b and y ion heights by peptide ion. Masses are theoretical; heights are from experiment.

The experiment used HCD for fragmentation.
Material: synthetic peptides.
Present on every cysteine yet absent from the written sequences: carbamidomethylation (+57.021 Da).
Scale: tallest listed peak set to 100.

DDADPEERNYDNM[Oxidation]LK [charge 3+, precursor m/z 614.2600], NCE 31
147.113 7 y1
231.061 48 b2
260.197 4 y2
302.098 13 b3
407.232 1 y3
417.125 7 b4
521.275 10 y4
535.258 2 y8²⁺
599.780 9 y9²⁺
636.302 3 y5
664.301 5 y10²⁺
712.827 100 y11²⁺
770.341 16 y12²⁺
799.365 1 y6
805.859 19 y13²⁺
863.373 1 y14²⁺

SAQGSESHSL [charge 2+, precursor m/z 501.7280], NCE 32
110.071 12 Imm-H
132.102 3 y1
159.076 63 b2
219.134 12 y2
287.135 8 b3
330.153 5 y6²⁺
344.156 4 b4
356.193 26 y3
422.693 9 y8²⁺
443.225 34 y4
572.267 18 y5
659.299 22 y6
716.321 100 y7
844.380 12 y8

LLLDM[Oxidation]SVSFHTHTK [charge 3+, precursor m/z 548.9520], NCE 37
147.113 15 y1
227.175 78 b2
248.160 39 y2
340.259 1 b3
385.219 43 y3
429.217 9 y7²⁺
455.286 2 b4
478.751 6 y8²⁺
486.267 43 y4
522.267 15 y9²⁺
595.785 20 y10²⁺
623.326 38 y5
653.298 27 y11²⁺
709.840 13 y12²⁺
766.382 4 y13²⁺
770.394 26 y6
857.426 100 y7
956.495 27 y8
1043.527 42 y9
1190.562 4 y10
1305.589 4 y11

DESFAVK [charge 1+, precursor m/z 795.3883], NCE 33
147.113 32 y1
245.077 27 b2
246.181 44 y2
317.218 41 y3
332.109 75 b3
464.287 26 y4
479.177 30 b4
550.214 100 b5
551.319 22 y5

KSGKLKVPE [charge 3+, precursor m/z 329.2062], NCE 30
148.060 31 y1
216.134 2 b2
245.113 100 y2
273.156 15 b3
321.719 5 b6²⁺
344.182 6 y3
371.253 12 b7²⁺
385.742 3 y7²⁺
401.251 7 b4
419.779 3 b8²⁺
429.258 8 y8²⁺
472.277 6 y4
514.335 14 b5
642.430 4 b6
741.498 2 b7

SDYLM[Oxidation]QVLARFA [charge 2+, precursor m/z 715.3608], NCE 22
203.066 2 b2
237.123 26 y2
366.130 30 b3
393.224 47 y3
464.262 52 y4
476.258 6 y8²⁺
479.214 20 b4
532.800 16 y9²⁺
577.346 54 y5
597.303 100 b10²⁺
614.331 30 y10²⁺
626.249 20 b5
670.837 31 b11²⁺
676.414 19 y6
754.308 11 b6
804.473 30 y7
853.376 31 b7
951.508 38 y8
966.460 25 b8
1037.497 21 b9
1064.592 10 y9
1193.598 23 b10

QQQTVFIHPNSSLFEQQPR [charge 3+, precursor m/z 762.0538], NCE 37
175.119 8 y1
257.124 14 b2
272.172 16 y2
385.183 2 b3
400.230 8 y3
528.289 25 y4
540.285 1 b9²⁺
651.826 8 y11²⁺
657.331 19 y5
720.355 10 y12²⁺
732.367 1 b6
804.400 32 y6
850.431 5 y14²⁺
899.965 2 y15²⁺
917.484 13 y7
950.489 2 y16²⁺
1004.516 12 y8
1006.995 1 b17²⁺
1091.548 22 y9
1205.591 18 y10
1302.644 100 y11
1439.703 14 y12
1552.787 3 y13

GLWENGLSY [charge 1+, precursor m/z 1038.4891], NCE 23
269.113 3 y2
357.192 10 b3
439.219 1 y4
486.235 15 b4
553.262 29 y5
600.278 32 b5
657.299 28 b6
682.304 26 y6
770.383 100 b7
857.415 67 b8
868.384 45 y7

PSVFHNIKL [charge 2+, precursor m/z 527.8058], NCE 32
132.102 78 y1
185.092 84 b2
260.197 88 y2
284.160 32 b3
284.648 10 b5²⁺
341.669 94 b6²⁺
373.281 7 y3
386.229 10 y6²⁺
398.211 13 b7²⁺
431.229 10 b4
435.763 9 y7²⁺
462.259 50 b8²⁺
479.279 27 y8²⁺
487.324 28 y4
568.288 34 b5
624.383 50 y5
682.331 100 b6
771.451 63 y6
795.415 73 b7
870.520 43 y7
923.510 13 b8
957.552 78 y8

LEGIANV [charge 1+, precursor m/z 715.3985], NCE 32
232.129 14 y2
243.134 37 b2
300.155 100 b3
303.166 12 y3
413.239 14 b4
416.250 2 y4
473.272 3 y5
484.277 6 b5
598.320 4 b6

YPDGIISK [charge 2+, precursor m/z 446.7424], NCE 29
147.113 7 y1
234.145 15 y2
261.123 5 b2
347.229 12 y3
365.211 100 y7²⁺
376.150 1 b3
460.313 1 y4
517.334 19 y5
546.256 3 b5
632.361 38 y6
729.414 53 y7

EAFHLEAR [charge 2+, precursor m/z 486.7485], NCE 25
175.119 11 y1
201.087 25 b2
246.156 52 y2
313.174 100 y5²⁺
375.199 38 y3
386.709 96 y6²⁺
422.227 36 y7²⁺
485.214 20 b4
488.283 84 y4
598.298 12 b5
625.342 64 y5
727.341 20 b6
772.410 34 y6
798.378 4 b7

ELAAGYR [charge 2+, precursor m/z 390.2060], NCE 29
175.119 23 y1
233.624 2 y4²⁺
243.134 10 b2
269.143 2 y5²⁺
314.171 2 b3
338.182 6 y2
395.204 80 y3
466.241 76 y4
537.278 100 y5
650.362 2 y6